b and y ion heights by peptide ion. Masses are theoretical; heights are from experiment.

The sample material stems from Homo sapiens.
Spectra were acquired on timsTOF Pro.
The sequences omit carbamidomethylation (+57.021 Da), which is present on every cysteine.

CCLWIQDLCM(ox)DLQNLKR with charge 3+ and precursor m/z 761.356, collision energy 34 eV
(303.21 33) y2
(321.07 100) b2
(386.25 24) y6++
(416.30 19) y3
(434.15 50) b3
(517.28 34) y8++
(530.34 25) y4
(597.29 23) y9++
(620.23 32) b4
(653.83 23) y10++
(658.40 25) y5
(711.35 16) y11++
(733.32 21) b5
(771.48 34) y6
(775.38 43) y12++
(831.92 30) y13++
(886.51 38) y7
(924.96 35) y14++
(976.40 15) b7
(981.50 19) y15++
(1033.55 7) y8
(1061.52 13) y16++
(1089.49 12) b8
(1193.58 16) y9
(1249.52 4) b9
(1421.69 4) y11

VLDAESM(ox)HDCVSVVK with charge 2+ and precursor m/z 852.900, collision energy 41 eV
(213.16 47) b2
(246.18 54) y2
(328.19 83) b3
(345.25 55) y3
(399.22 76) b4
(432.28 78) y4
(528.27 48) b5
(615.30 65) b6
(691.38 47) y6
(762.33 54) b7
(806.41 86) y7
(899.39 36) b8
(943.47 52) y8
(1014.42 100) b9
(1090.50 23) y9
(1177.53 27) y10
(1306.58 12) y11
(1360.55 50) b12
(1377.61 31) y12

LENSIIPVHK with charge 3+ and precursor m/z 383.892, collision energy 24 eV
(284.17 95) y2
(357.18 44) b3
(383.24 38) y3
(444.21 62) b4
(480.29 100) y4
(557.29 59) b5
(593.38 19) y5
(793.49 42) y7

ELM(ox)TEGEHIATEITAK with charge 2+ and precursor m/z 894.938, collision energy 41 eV
(218.15 47) y2
(243.13 100) b2
(319.20 64) y3
(390.17 49) b3
(432.28 52) y4
(491.22 51) b4
(561.32 31) y5
(620.26 57) b5
(662.37 70) y6
(677.28 26) b6
(733.41 73) y7
(806.32 18) b7
(846.49 38) y8
(943.38 30) b8
(983.55 61) y9
(1056.47 19) b9
(1112.59 38) y10
(1127.50 9) b10
(1169.62 22) y11
(1228.55 21) b11
(1298.66 36) y12
(1357.59 34) b12
(1399.71 22) y13

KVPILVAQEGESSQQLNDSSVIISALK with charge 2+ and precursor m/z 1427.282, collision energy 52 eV
(418.27 91) y4
(438.31 52) b4
(551.39 100) b5
(644.43 44) y6
(650.46 51) b6
(721.50 32) b7
(917.57 44) y9
(978.60 51) b9
(1259.72 99) y12

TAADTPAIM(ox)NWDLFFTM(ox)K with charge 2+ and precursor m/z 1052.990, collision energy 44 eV
(244.13 74) b3
(359.16 70) b4
(395.20 73) y3
(460.20 98) b5
(542.26 100) y4
(557.26 43) b6
(628.29 26) b7
(689.33 23) y5
(741.38 66) b8
(802.42 59) y6
(917.44 12) y7
(1002.46 49) b10
(1103.52 25) y8
(1303.56 14) b12
(1548.72 16) y12
(1645.78 59) y13

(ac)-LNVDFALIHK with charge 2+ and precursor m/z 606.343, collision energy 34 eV
(270.14 51) b2
(284.17 100) y2
(369.21 27) b3
(397.26 53) y3
(484.24 32) b4
(510.34 25) y4
(581.38 22) y5
(631.31 29) b5
(702.35 14) b6
(728.45 63) y6
(815.43 9) b7
(843.47 45) y7
(942.54 38) y8
(1056.58 40) y9

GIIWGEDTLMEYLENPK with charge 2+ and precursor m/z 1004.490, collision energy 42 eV
(284.20 53) b3
(358.21 34) y3
(470.28 100) b4
(763.40 49) y6
(771.37 49) b7
(872.41 13) b8
(892.44 91) y7
(985.50 13) b9
(1023.48 82) y8
(1116.54 16) b10
(1136.57 71) y9
(1481.68 20) y12
(1538.70 39) y13

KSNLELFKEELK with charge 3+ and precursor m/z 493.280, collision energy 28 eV
(260.20 91) y2
(323.69 100) y5++
(389.24 68) y3
(397.23 59) y6++
(443.26 69) b4
(518.28 73) y4
(518.29 81) y8++
(545.30 100) b9++
(572.30 55) b5
(574.83 73) y9++
(609.82 45) b10++
(646.38 69) y5
(675.37 29) y11++
(685.39 48) b6
(793.45 59) y6
(832.46 71) b7
(906.53 55) y7
(960.55 12) b8
(1035.57 55) y8
(1148.66 74) y9

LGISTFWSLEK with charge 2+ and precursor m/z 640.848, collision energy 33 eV
(371.23 67) b4
(476.27 83) y4
(619.34 32) b6
(662.35 64) y5
(805.42 100) b7
(809.42 35) y6
(892.46 58) b8
(910.47 14) y7
(997.50 92) y8
(1005.54 62) b9
(1110.58 14) y9

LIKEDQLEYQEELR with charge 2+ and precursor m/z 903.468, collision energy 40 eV
(288.20 33) y2
(355.27 36) b3
(417.25 19) y3
(484.31 63) b4
(546.29 12) y4
(599.34 100) b5
(674.35 25) y5
(727.40 32) b6
(837.41 34) y6
(840.48 6) b7
(966.45 30) y7
(969.53 13) b8
(1079.54 33) y8
(1132.59 29) b9
(1207.60 33) y9
(1260.65 31) b10
(1322.62 20) y10
(1451.66 6) y11
(1579.76 24) y12